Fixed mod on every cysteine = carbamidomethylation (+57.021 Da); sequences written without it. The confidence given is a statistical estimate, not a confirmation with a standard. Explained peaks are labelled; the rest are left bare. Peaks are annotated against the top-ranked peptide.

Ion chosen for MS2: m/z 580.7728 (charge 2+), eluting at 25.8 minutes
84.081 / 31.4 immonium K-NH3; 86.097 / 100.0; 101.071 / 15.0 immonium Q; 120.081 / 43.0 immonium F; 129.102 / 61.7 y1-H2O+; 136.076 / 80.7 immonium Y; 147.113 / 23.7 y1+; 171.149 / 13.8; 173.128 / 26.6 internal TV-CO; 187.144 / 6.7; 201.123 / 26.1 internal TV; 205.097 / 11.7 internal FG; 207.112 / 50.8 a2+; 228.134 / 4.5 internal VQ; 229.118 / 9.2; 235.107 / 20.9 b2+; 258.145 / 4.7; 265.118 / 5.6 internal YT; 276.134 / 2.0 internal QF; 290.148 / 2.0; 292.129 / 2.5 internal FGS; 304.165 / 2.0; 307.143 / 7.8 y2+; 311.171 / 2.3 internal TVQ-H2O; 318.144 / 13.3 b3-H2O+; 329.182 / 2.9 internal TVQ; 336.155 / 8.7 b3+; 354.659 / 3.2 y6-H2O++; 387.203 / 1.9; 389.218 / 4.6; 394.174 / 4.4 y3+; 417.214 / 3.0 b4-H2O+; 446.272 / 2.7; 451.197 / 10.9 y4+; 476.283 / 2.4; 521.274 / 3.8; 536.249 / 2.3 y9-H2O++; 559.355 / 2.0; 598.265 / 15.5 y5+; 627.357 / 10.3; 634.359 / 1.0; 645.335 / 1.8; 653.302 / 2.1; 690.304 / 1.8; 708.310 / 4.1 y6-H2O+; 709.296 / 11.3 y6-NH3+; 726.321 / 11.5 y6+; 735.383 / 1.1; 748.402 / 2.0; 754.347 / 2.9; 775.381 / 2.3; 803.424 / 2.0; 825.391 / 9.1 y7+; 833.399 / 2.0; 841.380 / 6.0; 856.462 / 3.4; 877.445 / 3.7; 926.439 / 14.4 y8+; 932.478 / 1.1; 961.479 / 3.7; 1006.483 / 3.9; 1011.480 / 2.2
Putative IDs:
1. AYTVQFGSCK 99%
PTMs: only the fixed ones
Intensity explained: 72%
Backbone bonds with an ion: 8 of 9
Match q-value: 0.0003
Observed mass: 1159.531 Da
Stretches of unproven order: A1-Y2

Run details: Protease: trypsin. Mass spectrometer used: Q Exactive HF.